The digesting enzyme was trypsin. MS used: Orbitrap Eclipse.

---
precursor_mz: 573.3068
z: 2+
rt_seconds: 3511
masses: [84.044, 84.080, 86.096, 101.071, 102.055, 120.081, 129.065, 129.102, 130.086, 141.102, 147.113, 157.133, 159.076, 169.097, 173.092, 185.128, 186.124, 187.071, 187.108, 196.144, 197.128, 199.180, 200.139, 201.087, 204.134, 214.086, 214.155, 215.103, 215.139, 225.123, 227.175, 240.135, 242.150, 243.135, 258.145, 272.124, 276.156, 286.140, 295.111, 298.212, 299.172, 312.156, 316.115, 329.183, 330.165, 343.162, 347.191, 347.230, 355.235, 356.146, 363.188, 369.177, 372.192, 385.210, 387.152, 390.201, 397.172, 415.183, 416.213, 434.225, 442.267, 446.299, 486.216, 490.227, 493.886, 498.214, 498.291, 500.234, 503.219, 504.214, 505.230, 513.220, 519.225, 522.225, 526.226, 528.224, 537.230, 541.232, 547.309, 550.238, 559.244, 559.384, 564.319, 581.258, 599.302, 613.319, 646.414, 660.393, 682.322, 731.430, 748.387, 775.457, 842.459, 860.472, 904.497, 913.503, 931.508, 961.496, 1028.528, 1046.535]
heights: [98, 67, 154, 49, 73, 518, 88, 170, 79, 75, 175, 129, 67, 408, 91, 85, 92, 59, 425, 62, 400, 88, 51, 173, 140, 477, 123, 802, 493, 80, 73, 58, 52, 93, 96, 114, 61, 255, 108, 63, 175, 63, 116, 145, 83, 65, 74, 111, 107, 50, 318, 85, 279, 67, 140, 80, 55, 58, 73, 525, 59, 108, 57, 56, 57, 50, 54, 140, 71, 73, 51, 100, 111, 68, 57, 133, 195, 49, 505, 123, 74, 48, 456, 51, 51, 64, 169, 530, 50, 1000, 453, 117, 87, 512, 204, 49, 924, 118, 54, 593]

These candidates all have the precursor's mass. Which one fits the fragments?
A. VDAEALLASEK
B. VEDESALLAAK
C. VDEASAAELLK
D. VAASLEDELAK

VDAEALLASEK, listed as A.

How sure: 99%
Fragment assignments: 84.04 immonium E-18 | 84.08 immonium K-17 | 86.10 immonium L/I | 102.06 immonium E | 129.10 y1-18 | 130.09 y1-17 | 147.11 y1 | 157.13 internal-AL-28 | 159.08 internal-AS | 173.09 internal-AE-28 | 185.13 internal-AL | 187.07 internal-DA | 187.11 a2 | 199.18 internal-LL-28 | 201.09 internal-AE | 215.10 b2 | 227.18 internal-LL | 258.15 a3 | 272.12 internal-AEA | 276.16 y2 | 286.14 b3 | 298.21 internal-ALL | 316.12 internal-DAE | 363.19 y3 | 385.21 internal-AEAL | 387.15 internal-DAEA | 397.17 b4-18 | 415.18 b4 | 416.21 y4-18 | 434.23 y4 | 486.22 b5 | 547.31 y5 | 599.30 b6 | 660.39 y6 | 731.43 y7 | 842.46 y8-18 | 860.47 y8 | 913.50 y9-18 | 931.51 y9 | 1028.53 y10-18 | 1046.54 y10
Probable second peptide in the scan: QIEESIVSLK/2 at m/z 573.32, with 242.15 b2 | 347.23 y3 | 446.30 y4 | 500.23 b4 | 559.38 y5 | 646.41 y6 | 775.46 y7 | 904.50 y8